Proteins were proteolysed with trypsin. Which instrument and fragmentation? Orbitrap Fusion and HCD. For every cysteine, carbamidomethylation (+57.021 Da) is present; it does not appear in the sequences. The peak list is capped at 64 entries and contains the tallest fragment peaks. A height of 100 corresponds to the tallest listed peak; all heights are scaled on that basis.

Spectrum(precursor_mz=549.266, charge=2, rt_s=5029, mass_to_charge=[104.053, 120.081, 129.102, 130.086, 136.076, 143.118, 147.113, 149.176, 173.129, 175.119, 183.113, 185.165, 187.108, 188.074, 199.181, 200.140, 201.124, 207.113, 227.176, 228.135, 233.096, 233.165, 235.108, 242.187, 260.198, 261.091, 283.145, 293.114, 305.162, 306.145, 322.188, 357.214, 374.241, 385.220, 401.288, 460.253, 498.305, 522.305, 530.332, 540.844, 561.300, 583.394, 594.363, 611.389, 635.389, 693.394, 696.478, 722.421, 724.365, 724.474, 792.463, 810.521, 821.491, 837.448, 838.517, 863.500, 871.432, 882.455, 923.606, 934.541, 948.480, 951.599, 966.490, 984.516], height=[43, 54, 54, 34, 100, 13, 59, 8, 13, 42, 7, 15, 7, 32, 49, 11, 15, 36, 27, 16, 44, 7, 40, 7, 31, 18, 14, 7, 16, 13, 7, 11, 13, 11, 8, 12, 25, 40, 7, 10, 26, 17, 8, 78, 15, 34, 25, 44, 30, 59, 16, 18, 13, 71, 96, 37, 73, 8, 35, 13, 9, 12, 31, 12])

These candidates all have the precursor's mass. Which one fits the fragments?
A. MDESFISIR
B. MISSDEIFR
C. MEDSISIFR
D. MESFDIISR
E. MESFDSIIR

Answer: C

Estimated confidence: firm, 99%
Marked peaks:
104.053	imm. M
120.081	imm. F
175.119	y1
233.096	a2
261.091	b2
305.162	y2-NH3
322.188	y2
522.305	y4
635.389	y5
722.421	y6
837.448	y7
948.480	y8-H2O
966.490	y8